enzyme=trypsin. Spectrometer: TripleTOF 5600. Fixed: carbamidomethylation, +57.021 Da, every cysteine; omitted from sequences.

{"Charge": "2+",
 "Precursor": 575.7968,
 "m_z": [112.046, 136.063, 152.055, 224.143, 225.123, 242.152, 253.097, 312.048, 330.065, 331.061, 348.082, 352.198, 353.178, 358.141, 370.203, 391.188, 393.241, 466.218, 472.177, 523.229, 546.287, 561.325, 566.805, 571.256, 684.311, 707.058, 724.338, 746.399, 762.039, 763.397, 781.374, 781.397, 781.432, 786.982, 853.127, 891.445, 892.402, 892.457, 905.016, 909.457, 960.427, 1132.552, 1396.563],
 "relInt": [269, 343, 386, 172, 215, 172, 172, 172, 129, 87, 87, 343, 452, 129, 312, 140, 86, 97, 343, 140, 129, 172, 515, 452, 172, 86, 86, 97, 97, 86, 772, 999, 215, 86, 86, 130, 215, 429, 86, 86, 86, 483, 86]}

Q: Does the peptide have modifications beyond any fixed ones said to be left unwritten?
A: No reportable modification.

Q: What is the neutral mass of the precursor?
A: 1149.579 Da; that is (m/z − 1.00728) times 2.

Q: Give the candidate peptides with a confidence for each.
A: QLQPLVNHDS (prob. 0.99)

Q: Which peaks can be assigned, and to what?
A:
ion	m/z
b(2)-H2O	224.14
b(2)-NH3	225.12
b(2)	242.15
b(3)-H2O	352.20
b(3)-NH3	353.18
y(3)	358.14
b(3)	370.20
y(7)(2+)	391.19
y(4)	472.18
y(5)	571.26
y(7)	781.37
y(8)-H2O	891.45
y(8)-NH3	892.40
y(8)	909.46

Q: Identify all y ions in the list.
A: y3, y4, y5, y7 and y8.

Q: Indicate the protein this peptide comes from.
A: Thioesterase 1/protease 1/lysophospholipase L1 (tesA, P0ADA1), residues 199 to 208.

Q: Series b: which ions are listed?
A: b2 and b3.

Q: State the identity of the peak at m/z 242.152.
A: The m/z 242.152 peak is b(2), meaning the first 2 residues (QL), charge 1+.